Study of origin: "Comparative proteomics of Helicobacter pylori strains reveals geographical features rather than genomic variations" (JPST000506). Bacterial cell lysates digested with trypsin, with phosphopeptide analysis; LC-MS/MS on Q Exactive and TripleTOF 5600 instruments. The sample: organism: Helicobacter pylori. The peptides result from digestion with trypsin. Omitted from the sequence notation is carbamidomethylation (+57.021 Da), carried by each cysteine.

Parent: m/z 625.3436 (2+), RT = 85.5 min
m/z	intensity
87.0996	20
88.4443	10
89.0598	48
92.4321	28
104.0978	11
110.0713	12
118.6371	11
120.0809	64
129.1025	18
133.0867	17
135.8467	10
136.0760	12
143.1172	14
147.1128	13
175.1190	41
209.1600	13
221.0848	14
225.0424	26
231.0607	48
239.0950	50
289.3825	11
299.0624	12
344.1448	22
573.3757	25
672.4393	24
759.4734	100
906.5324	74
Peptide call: DDIFSVATILR [low, 50%]; alternatively DDIFSVATLLR [low, 50%]
The I/L forms fit the peaks equally well.
Precursor neutral mass: 1248.673 Da
Annotated peaks, taking the likeliest candidate: 120.0809 (imm(F)), 175.1190 (y1), 231.0607 (b2), 344.1448 (b3), 573.3757 (y5), 672.4393 (y6), 759.4734 (y7), 906.5324 (y8)